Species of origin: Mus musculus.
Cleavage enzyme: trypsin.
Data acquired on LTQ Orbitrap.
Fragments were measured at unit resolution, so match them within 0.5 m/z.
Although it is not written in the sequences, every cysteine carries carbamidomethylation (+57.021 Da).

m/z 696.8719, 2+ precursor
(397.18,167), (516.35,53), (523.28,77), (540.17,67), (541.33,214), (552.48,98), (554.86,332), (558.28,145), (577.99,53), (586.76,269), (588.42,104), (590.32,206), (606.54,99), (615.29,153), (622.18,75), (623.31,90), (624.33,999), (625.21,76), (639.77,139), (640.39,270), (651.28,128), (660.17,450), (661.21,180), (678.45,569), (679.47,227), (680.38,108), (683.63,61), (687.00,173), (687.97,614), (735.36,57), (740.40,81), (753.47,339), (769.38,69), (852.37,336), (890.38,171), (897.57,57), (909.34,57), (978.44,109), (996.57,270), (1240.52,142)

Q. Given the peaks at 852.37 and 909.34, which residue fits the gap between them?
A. The observed gap, 56.97, agrees with the residue mass of glycine (G), 57.02.

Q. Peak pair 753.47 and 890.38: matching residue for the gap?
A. Delta = 136.91; match: histidine (H) (residue mass 137.06).

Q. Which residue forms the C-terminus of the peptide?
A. K, that is, lysine.

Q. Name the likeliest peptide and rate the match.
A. {"YGGPQHIVGSPFK[Label:13C(6)]": "99%"}

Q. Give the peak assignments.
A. 397.18 (y(3)) | 523.28 (y(5)-18) | 541.33 (y(5)) | 558.28 (y(10)^2) | 577.99 (y(11)-18^2) | 586.76 (y(11)^2) | 606.54 (y(12)-18^2) | 615.29 (y(12)^2) | 623.31 (b(6)-17 or y(6)-17) | 640.39 (y(6) or b(6)) | 687.97 (precursor-18^2) | 753.47 (y(7)) | 852.37 (b(8)) | 890.38 (y(8)) | 909.34 (b(9)) | 978.44 (b(10)-18) | 996.57 (b(10)) | 1240.52 (b(12))